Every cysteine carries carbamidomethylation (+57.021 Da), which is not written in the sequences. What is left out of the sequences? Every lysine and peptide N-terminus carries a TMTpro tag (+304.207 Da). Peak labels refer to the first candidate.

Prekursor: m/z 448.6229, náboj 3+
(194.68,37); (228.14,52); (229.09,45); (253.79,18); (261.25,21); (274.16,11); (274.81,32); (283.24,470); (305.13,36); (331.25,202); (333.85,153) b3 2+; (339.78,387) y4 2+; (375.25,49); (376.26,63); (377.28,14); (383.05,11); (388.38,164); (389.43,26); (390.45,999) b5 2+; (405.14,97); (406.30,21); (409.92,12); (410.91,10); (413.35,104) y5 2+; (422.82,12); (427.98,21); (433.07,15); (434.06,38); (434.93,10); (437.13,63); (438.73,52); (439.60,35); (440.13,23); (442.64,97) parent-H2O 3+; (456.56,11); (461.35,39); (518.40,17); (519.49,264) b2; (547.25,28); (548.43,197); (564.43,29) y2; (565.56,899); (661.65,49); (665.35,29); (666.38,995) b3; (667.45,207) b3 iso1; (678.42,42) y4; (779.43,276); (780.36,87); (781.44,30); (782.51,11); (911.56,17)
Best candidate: TIFGGIK
Estimated confidence: tentative, 45%
Close rivals: TLFGGLK, tentative, 45%; anything else, doubtful, 10%
The I/L forms fit the peaks equally well.
Observed mass: 1342.847 Da

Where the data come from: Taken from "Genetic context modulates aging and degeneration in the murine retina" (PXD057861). Sample from Mus musculus. Sample details: material: retina; mixed conditions: nine mouse strains at 4, 12 and 18 months, both sexes, plus pooled carrier channel. The protease here was trypsin. MS instrument: Orbitrap Eclipse | fragmentation: CID. Fragments were measured at unit resolution, so match them within 0.5 m/z.